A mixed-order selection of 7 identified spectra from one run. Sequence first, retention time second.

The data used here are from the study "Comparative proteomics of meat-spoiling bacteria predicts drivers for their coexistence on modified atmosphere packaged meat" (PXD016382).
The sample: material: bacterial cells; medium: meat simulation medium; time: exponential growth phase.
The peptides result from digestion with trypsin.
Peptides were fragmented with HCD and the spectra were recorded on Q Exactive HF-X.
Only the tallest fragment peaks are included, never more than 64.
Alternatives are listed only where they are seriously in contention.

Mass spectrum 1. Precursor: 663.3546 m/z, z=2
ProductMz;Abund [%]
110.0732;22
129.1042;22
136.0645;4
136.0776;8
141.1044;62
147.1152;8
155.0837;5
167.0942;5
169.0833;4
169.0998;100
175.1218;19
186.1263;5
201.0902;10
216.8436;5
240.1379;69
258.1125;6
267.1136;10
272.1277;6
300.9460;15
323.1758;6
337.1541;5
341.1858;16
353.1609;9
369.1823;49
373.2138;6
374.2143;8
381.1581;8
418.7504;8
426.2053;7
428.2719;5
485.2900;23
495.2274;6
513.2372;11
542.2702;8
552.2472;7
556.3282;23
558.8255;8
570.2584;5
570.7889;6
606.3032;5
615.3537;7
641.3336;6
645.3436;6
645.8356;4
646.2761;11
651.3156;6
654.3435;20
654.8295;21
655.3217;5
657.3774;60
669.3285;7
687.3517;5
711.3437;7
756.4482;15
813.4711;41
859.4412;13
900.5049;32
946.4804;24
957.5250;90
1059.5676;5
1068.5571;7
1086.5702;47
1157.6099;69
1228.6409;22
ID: PAAEGSGVTAGGPVR (very high, 99%)
Explained peaks: a2 141.10 | internal GP 155.08 | b2 169.10 | y1 175.12 | internal AE 201.09 | b3 240.14 | internal AEG 258.11 | internal AAE 272.13 | a4 341.19 | b4 369.18 | b5 426.21 | y4 428.27 | y5 485.29 | b6-18 495.23 | b6 513.24 | b7-18 552.25 | y6 556.33 | b7 570.26 | y13-17^2 570.79 | a8 641.33 | b8-18 651.32 | p-18^2 654.34 | y7 657.38 | b8 669.33 | y8 756.45 | y9 813.47 | y10 900.50 | y11 957.53 | y12-18 1068.56 | y12 1086.57 | y13 1157.61 | y14 1228.64
RT (min): 29.8

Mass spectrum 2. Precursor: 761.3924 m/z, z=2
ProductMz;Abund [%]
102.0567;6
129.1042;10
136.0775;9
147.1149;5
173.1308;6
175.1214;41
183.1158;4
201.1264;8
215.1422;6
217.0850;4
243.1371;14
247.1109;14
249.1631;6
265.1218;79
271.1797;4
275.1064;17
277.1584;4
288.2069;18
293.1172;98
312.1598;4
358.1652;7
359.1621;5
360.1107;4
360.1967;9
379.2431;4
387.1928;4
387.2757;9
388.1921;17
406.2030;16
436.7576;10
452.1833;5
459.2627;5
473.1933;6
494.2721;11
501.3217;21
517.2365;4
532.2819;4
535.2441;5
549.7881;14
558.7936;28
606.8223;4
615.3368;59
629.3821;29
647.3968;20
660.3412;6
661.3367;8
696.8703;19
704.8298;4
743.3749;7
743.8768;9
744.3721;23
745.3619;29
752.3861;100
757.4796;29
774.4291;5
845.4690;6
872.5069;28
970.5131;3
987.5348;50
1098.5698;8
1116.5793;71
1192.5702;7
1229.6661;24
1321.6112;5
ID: EYIEDDKQNVIR (very high, 99%)
Explained peaks: a1 102.06 | imm(Y) 136.08 | y1 175.12 | internal IE-28 215.14 | internal IE 243.14 | internal YI-28 249.16 | a2 265.12 | y2-17 271.18 | b2-18 275.11 | internal YI 277.16 | y2 288.21 | b2 293.12 | internal IED 358.17 | internal DDK 359.16 | internal EDD 360.11 | y6^2 379.24 | y3 387.28 | b3-18 388.19 | b3 406.20 | y7^2 436.76 | internal IEDD 473.19 | y8^2 494.27 | y4 501.32 | b4-18 517.24 | b4 535.24 | y9-18^2 549.79 | y9^2 558.79 | y10-17^2 606.82 | y10^2 615.34 | y5 629.38 | y11^2 696.87 | p-18^2 752.39 | y6 757.48 | y7 872.51 | y8-17 970.51 | y8 987.53 | y9-18 1098.57 | y9 1116.58 | y10 1229.67
RT (min): 38.9

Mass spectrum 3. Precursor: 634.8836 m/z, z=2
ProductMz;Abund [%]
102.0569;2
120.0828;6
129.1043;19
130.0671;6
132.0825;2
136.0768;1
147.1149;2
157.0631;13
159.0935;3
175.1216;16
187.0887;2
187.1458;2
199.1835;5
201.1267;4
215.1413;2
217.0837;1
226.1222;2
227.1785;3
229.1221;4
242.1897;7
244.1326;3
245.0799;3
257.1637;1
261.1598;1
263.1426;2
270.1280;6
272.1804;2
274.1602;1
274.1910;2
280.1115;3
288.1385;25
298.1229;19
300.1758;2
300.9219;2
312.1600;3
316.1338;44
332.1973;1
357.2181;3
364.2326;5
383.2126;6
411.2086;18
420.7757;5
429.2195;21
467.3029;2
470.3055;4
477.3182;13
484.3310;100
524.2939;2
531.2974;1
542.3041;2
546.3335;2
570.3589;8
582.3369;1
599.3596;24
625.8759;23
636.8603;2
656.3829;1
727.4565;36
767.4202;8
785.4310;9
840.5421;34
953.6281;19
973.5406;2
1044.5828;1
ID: EWLLKDPIVR (very high, 99%)
Explained peaks: a1 102.06 | imm(W) 159.09 | y1 175.12 | internal LL-28 199.18 | internal LL 227.18 | internal LK 242.19 | internal KD 244.13 | y2-17 257.16 | internal WL-28 272.18 | y2 274.19 | a2 288.14 | b2-18 298.12 | internal WL 300.18 | b2 316.13 | internal LKD 357.22 | y6^2 364.23 | b3-18 411.21 | y7^2 420.78 | b3 429.22 | y4-17 467.30 | internal LLKD 470.31 | y8^2 477.32 | y4 484.33 | b4-18 524.29 | b4 542.30 | y9^2 570.36 | y5-17 582.34 | y5 599.36 | p-18^2 625.88 | y6 727.46 | b6-18 767.42 | b6 785.43 | y7 840.54 | y8 953.63
RT (min): 55.0

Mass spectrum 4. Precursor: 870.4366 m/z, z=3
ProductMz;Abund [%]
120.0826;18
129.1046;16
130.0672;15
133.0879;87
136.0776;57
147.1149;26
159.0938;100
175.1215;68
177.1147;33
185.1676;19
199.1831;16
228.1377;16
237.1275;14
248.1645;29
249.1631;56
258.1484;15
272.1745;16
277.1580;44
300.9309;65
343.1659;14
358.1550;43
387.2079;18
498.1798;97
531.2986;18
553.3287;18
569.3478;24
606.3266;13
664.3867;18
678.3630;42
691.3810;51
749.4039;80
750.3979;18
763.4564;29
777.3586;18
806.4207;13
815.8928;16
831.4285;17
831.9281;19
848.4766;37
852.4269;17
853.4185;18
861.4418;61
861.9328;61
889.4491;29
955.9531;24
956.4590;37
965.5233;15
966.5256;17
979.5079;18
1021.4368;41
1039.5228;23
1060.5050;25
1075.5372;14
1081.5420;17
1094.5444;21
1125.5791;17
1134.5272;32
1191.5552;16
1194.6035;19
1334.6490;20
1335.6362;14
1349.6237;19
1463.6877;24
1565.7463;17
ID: SNLVHLVW(ox)NDGTYDMVAFQQQK (high, 90%)
Explained peaks: imm(F) 120.08 | y1-18 129.10 | imm(Y) 136.08 | y1 147.11 | imm(W) 159.09 | y2-17 258.15 | y4 531.30 | b6 664.39 | y5 678.36 | y6 749.40 | b7 763.46 | b14^2 815.89 | y7 848.48 | b8 965.52 | b8 isotope 966.53 | y8 979.51 | y9 1094.54 | b10 1194.60 | b12-18 1334.65 | b12-17 1335.64
RT (min): 57.5

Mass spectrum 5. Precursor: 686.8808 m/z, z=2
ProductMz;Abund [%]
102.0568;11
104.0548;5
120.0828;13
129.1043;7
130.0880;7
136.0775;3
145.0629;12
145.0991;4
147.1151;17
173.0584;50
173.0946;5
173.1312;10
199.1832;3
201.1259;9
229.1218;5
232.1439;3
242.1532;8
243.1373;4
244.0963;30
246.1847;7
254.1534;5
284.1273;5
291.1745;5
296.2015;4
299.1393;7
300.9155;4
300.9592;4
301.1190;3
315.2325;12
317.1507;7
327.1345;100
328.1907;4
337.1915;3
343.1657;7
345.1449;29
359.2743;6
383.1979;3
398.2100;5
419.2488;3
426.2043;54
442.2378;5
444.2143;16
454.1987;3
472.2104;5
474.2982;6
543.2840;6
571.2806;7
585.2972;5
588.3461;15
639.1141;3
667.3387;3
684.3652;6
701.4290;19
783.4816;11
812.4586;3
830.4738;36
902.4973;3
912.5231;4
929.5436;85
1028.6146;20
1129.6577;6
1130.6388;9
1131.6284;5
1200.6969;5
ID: (carb)-EATVVELNDLVK (high, 90%)
Explained peaks: imm(E) 102.06 | y1-18 129.10 | y1-17 130.09 | a1 145.06 | internal AT-28 145.10 | y1 147.12 | b1 173.06 | internal AT 173.09 | internal TV-28 173.13 | internal TV 201.13 | internal VE 229.12 | internal EL 243.14 | b2 244.10 | y2 246.18 | a3 317.15 | b3-18 327.13 | internal VVE 328.19 | internal LND 343.17 | b3 345.14 | y3 359.27 | b4-18 426.20 | internal NDLV 442.24 | b4 444.21 | internal ELND 472.21 | y4 474.30 | b5 543.28 | y5 588.35 | y6 701.43 | y7-18 812.46 | y7 830.47 | y8-17 912.52 | y8 929.54 | y9 1028.61 | y10 1129.66 | y11 1200.70
RT (min): 60.0

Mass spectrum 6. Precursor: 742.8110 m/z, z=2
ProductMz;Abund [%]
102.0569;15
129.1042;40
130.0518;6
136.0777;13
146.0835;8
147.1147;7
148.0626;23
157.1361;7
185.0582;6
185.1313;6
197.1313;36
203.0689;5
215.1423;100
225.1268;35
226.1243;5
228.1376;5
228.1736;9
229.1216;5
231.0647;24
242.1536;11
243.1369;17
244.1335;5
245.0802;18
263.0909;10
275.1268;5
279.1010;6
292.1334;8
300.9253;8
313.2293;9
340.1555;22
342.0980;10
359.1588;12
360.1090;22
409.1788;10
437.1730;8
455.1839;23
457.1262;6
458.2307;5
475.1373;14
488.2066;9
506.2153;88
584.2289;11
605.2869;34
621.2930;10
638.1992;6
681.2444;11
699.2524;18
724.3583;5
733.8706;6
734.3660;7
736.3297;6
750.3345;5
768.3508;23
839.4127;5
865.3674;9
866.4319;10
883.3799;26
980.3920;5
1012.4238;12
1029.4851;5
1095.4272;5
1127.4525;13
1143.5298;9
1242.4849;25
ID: ELDDEDYVKDDE (very high, 99%)
Explained peaks: a1 102.06 | y1-18 130.05 | imm(Y) 136.08 | y1 148.06 | internal DD-28 203.07 | a2 215.14 | b2-18 225.13 | internal VK 228.17 | internal LD 229.12 | internal DD 231.06 | b2 243.14 | internal KD 244.13 | y2-18 245.08 | y2 263.09 | internal DY 279.10 | b3-18 340.16 | internal KDD 359.16 | y3-18 360.11 | b4-18 455.18 | internal VKDD 458.23 | internal DDED 475.14 | y4-18 488.21 | y4 506.22 | b5-18 584.23 | y5 605.29 | b6-18 699.25 | y6-18 750.33 | y6 768.35 | y7-18 865.37 | y7 883.38 | y8 1012.42 | y9 1127.45 | y10 1242.48
RT (min): 37.5

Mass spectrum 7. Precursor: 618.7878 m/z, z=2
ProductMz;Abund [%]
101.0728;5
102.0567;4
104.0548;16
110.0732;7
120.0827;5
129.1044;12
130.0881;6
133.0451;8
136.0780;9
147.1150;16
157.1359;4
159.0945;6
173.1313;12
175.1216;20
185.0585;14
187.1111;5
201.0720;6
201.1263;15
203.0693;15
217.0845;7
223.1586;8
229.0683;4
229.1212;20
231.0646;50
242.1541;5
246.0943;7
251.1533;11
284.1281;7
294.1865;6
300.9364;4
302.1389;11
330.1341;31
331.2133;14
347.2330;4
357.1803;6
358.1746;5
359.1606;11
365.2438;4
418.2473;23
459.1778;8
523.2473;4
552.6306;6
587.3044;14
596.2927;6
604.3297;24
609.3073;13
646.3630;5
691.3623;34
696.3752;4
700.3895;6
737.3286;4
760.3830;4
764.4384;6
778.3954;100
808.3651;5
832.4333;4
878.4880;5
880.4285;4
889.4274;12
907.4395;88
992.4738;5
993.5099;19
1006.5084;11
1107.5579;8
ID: DDVESSWSGVR (very high, 99%)
Explained peaks: imm(E) 102.06 | imm(W) 159.09 | y1 175.12 | internal VE-28 201.13 | a2 203.07 | internal ES 217.08 | internal VE 229.12 | b2 231.06 | a3 302.14 | b3 330.13 | y3 331.21 | y4 418.25 | b4 459.18 | y5-17 587.30 | y5 604.33 | y6 691.36 | y7-18 760.38 | y7 778.40 | y8-18 889.43 | y8 907.44 | y9 1006.51
RT (min): 40.3